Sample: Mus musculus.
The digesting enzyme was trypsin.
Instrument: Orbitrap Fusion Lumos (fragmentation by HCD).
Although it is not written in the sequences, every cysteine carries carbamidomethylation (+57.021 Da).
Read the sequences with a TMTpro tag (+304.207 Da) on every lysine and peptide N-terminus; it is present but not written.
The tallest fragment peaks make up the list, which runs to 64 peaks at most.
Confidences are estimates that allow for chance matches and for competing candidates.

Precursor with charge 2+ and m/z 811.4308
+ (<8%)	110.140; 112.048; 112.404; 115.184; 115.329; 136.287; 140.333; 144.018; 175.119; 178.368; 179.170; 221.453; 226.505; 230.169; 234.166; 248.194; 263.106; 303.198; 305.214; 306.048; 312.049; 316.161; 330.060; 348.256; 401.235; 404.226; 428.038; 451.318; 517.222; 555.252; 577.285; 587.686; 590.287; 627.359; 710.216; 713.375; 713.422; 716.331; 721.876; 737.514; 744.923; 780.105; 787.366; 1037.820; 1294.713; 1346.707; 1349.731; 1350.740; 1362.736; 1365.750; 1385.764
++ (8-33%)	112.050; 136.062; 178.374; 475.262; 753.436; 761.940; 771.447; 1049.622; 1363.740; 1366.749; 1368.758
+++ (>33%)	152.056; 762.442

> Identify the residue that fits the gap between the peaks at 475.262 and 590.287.
The gap comes to 115.025. The residue that fits is aspartate (D), residue mass 115.027.

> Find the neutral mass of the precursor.
The value is 1620.847 Da, the product of (m/z − 1.00728) and 2.

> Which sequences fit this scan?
{"KAGS[Phospho]DAAASR": "99%"}

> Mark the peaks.
y1 (175.119) | y4 (404.226) | y5 (475.262) | y6 (590.287) | b1 (737.514) | y3-NH3 (316.161) | y8-H3PO4 (716.331) | y9-H3PO4 (787.366) | b5-H3PO4 (1049.622) | prec-H3PO4++ (762.442) | intact tag (305.214)

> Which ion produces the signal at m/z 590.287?
The identity of the m/z 590.287 peak is y6: the last 6 residues (DAAASR), charge 1+.

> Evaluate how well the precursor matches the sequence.
The mass error is -0.7 ppm, as the calculated m/z is 811.4314.